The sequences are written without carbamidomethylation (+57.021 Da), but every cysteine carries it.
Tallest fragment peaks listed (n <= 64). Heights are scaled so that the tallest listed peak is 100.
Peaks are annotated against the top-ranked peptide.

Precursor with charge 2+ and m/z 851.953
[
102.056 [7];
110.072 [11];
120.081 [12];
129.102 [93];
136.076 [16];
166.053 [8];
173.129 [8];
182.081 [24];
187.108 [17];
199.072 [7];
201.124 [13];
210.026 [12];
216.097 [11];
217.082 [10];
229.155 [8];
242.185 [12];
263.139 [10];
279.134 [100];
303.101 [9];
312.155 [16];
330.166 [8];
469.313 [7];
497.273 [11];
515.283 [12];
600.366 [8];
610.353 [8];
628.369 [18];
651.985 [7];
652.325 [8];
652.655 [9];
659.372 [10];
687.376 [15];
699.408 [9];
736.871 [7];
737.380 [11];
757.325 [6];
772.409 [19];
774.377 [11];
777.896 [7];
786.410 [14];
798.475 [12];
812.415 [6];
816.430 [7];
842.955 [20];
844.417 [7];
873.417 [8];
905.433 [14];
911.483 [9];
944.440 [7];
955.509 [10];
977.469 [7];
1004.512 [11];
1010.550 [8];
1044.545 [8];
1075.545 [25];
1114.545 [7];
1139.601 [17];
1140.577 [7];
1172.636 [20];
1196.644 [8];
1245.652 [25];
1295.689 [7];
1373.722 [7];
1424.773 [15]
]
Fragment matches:
  659.37 y6
  905.43 y8
  1004.51 y9
  1075.55 y10
  1245.65 y12
  687.38 y13^2
  217.08 b2
  330.17 b3
  515.28 b5
  628.37 b6
  699.41 b7
  798.48 b8
  1044.55 b10
  1172.64 b11
  736.87 b14^2
  786.41 b15^2
  199.07 b2-18
  312.16 b3-18
  497.27 b5-18
  610.35 b6-18
  777.90 b15-17^2
  102.06 a1
  842.96 prec-18^2
Top hit: ESIKGIAVMDKEGNVL, very strong, 99%
Molecular formula: C73H127N19O25S
Matched intensity: 33%
Bond coverage: 11 of 15
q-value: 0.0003
Protein match: Sideroflexin-4 (SFXN4, Q6P4A7)
Residues: 220-235
Species: Homo sapiens
Precursor neutral mass: 1701.891 Da
Stretches of unproven order: E1-S2, M9-D10, E12-N14

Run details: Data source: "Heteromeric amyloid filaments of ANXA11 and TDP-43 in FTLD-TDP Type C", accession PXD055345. Species sampled: Homo sapiens. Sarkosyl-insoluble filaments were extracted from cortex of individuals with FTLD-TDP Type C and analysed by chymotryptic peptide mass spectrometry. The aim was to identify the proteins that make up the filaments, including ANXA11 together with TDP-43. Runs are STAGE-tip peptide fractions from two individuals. Sample conditions: material: prefrontal cortex, sarkosyl-insoluble filament extract; clinical group: FTLD-TDP type C; extract: sarkosyl-insoluble, chymotrypsin digest; fraction: 3. Digestion of the proteins employed chymotrypsin. The fragmentation method was HCD, and the measurements were made on Q Exactive Plus.